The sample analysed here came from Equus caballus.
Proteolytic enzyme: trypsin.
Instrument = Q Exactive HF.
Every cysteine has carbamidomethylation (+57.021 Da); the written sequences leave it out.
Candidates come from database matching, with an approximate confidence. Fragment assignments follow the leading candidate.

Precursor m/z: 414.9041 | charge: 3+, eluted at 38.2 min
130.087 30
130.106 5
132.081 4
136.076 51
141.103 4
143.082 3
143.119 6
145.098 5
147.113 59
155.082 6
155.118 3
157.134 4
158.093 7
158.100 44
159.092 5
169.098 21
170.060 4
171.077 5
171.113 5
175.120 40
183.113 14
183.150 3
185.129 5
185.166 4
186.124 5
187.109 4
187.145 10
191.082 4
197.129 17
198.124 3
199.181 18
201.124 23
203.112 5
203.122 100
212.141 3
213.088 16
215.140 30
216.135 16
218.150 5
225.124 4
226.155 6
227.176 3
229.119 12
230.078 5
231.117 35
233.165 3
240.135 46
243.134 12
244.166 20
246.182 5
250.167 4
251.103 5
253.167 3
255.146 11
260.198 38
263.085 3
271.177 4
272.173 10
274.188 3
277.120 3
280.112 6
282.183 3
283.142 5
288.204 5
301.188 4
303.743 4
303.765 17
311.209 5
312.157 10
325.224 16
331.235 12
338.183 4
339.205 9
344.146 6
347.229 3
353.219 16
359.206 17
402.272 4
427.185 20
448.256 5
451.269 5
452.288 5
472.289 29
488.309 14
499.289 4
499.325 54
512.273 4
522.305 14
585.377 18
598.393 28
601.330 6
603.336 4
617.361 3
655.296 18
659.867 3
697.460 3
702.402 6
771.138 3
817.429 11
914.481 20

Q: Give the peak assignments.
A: 147.113 y1 +K; 260.198 y2 +L; 488.309 y4 +LD; 603.336 y5 +D; 702.402 y6 +V; 817.429 y7 +D; 914.481 y8 +P; 201.124 b2 +IS; 130.087 y1-NH3; 183.113 b2-H2O; 311.209 b3-H2O

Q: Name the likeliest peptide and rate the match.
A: ISKPDVDLDLK (0.99)
Probable co-eluting peptide: MVVPAALK, 2+, precursor 414.76. Ions: 231.117 b2; 331.235 y3; 402.272 y4; 499.325 y5; 598.393 y6; 697.460 y7